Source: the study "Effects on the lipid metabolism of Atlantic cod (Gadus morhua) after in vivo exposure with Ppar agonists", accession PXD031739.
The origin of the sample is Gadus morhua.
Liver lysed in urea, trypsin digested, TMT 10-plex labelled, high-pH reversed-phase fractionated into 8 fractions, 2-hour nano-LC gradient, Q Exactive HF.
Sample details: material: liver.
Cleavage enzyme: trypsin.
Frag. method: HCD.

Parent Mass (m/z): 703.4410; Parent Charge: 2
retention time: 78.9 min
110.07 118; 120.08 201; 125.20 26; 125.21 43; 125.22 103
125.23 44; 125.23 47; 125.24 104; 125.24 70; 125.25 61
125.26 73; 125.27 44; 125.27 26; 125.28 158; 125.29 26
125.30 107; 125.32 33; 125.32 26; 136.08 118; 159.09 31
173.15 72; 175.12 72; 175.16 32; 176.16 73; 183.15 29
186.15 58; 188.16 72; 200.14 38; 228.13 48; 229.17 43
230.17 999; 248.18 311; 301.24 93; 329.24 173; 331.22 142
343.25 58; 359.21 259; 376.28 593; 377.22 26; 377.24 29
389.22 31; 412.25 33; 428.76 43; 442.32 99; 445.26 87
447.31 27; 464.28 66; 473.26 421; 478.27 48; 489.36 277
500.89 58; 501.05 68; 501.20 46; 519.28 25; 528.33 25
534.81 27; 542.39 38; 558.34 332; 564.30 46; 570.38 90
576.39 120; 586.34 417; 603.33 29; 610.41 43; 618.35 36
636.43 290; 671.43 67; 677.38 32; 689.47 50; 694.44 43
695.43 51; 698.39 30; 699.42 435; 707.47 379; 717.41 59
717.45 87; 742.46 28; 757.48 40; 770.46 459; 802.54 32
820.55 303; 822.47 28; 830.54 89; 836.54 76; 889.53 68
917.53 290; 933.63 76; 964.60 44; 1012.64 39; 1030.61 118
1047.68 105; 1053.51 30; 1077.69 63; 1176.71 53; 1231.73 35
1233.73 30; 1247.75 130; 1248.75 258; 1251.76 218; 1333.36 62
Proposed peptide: [+229.1629]-ENILAFIK[+229.1629]
Chance of being right: 0.90
PTMs: a TMT 6/10/11-plex tag on the N-terminus and a TMT 6/10/11-plex tag on K8; Molecular formula: C61[13C]8H114N12[15N]2O16; Mass error: -5.1 ppm; Intensity explained: 57%; Order taken from the database: none
Explained peaks: 376.28 y(1) | 489.36 y(2) | 636.43 y(3) | 707.47 y(4) | 820.55 y(5) | 933.63 y(6) | 1047.68 y(7) | 359.21 b(1) | 473.26 b(2) | 586.34 b(3) | 699.42 b(4) | 770.46 b(5) | 917.53 b(6) | 1030.61 b(7) | 331.22 a(1) | 445.26 a(2) | 558.34 a(3) | 671.43 a(4) | 742.46 a(5) | 889.53 a(6) | 694.44 p-H2O 2+ | 200.14 internal-NI-CO | 228.13 internal-NI | 412.25 internal-NILA | 120.08 imm(F) | 230.17 whole tag